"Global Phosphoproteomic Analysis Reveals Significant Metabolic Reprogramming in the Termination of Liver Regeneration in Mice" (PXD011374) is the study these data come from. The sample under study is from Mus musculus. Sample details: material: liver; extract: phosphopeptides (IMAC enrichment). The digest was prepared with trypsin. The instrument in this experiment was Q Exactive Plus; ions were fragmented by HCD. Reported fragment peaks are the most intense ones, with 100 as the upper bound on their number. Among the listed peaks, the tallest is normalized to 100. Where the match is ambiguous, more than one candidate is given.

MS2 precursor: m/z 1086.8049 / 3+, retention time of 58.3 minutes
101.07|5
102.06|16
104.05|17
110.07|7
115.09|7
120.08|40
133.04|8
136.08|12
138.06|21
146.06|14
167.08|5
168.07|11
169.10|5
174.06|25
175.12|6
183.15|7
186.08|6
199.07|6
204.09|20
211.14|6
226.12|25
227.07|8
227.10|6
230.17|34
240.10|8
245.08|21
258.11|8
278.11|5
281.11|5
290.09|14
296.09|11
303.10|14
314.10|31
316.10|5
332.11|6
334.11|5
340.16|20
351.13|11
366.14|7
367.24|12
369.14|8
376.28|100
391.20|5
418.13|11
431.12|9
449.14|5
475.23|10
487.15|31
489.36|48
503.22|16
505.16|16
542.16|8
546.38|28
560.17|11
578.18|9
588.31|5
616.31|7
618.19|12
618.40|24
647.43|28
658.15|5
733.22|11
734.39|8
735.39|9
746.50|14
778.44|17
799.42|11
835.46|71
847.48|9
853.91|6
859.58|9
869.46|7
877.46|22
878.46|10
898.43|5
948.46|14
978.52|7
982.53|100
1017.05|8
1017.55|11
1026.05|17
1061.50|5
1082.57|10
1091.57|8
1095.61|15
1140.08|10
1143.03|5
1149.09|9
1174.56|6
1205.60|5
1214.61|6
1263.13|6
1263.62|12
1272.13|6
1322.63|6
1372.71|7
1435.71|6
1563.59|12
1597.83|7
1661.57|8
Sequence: (ac)-MEDS(ph)MDMDMSPLRPQNYLFGC(cam)ELK(tmt) - 0.65; or (ac)-MEDSMDMDMS(ph)PLRPQNYLFGC(cam)ELK(tmt) - 0.30
Protein: Nucleophosmin (Npm1, Q61937) | Position in protein: 1-24
Interpreted peaks (top candidate): y1 at 376.28 | y6 at 982.53 | y5 at 835.46 | y2 at 489.36 | imm(F) at 120.08 | whole tag at 230.17 | b4-H3PO4 at 487.15 | PQ internal at 226.12 | b1 at 174.06 | y3 at 618.40 | y12++ at 877.46 | ED internal at 245.08 | PQN internal at 340.16 | y15++ at 1026.05 | y4 at 778.44 | imm(M) at 104.05 | PQNY internal at 503.22 | imm(E) at 102.06 | y7 at 1095.61 | a1 at 146.06 | b2 at 303.10 | imm(Y) at 136.08 | b13-H3PO4 at 1563.59 | b5-H3PO4 at 618.19 | PLR internal at 367.24 | y15-H2O++ 13C at 1017.55 | b6-H3PO4 at 733.22 | y11++ at 799.42 | b3 at 418.13 | y16-H2O++ at 1082.57 | y17-H2O++ at 1140.08 | y17++ at 1149.09 | y16++ at 1091.57 | y15-H2O++ at 1017.05 | ED-H2O internal at 227.07 | b13 at 1661.57 | imm(C(cam)) at 133.04 | PL-CO internal at 183.15 | y9 at 1372.71 | PQNYL internal at 616.31 | y11 at 1597.83 | PL internal at 211.14 | y18++ at 1214.61 | y19++ at 1272.13 | NYL internal at 391.20 | imm(Q) at 101.07 | DMS-H2O internal at 316.10 | y18-H2O++ at 1205.60 | DMS internal at 334.11 | NY internal at 278.11